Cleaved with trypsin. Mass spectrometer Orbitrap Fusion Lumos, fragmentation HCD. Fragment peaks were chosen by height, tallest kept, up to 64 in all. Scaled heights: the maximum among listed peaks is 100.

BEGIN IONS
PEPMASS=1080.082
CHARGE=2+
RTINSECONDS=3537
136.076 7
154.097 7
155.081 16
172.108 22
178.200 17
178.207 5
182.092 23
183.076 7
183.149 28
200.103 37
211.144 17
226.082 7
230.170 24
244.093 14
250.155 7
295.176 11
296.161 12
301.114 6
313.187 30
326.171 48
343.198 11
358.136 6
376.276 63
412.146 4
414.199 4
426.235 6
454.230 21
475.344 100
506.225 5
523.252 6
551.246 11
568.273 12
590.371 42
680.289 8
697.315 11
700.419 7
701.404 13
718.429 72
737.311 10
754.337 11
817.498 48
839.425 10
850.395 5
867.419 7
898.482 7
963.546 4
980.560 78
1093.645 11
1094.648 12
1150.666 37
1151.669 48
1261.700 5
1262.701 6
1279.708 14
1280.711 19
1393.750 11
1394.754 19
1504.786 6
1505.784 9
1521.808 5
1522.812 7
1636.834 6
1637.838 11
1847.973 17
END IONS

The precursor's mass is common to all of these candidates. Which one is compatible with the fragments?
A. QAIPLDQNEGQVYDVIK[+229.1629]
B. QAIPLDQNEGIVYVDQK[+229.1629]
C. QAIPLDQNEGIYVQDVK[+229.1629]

Answer C: QAIPLDQNEGIYVQDVK[+229.1629].

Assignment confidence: 0.99
Assigned peaks: 136.076: imm. Y; 172.108: a2; 182.092: b2-18; 183.076: b2-17; 183.149: int(IP-28); 200.103: b2; 211.144: int(IP); 230.170: cleaved tag; 244.093: int(DQ); 295.176: b3-18; 296.161: b3-17; 301.114: int(NEG); 313.187: b3; 326.171: int(PLD); 358.136: int(DQN); 376.276: y1; 414.199: int(NEGI); 454.230: int(PLDQ); 475.344: y2; 506.225: int(YVQD); 568.273: int(PLDQN); 590.371: y3; 697.315: int(PLDQNE); 700.419: y4-18; 701.404: y4-17; 718.429: y4; 817.498: y5; 980.560: y6; 1093.645: y7; 1094.648: y7+i; 1150.666: y8; 1151.669: y8+i; 1261.700: y9-18; 1262.701: y9-18+i; 1279.708: y9; 1280.711: y9+i; 1393.750: y10; 1504.786: y11-17; 1505.784: y11-17+i; 1521.808: y11; 1522.812: y11+i; 1636.834: y12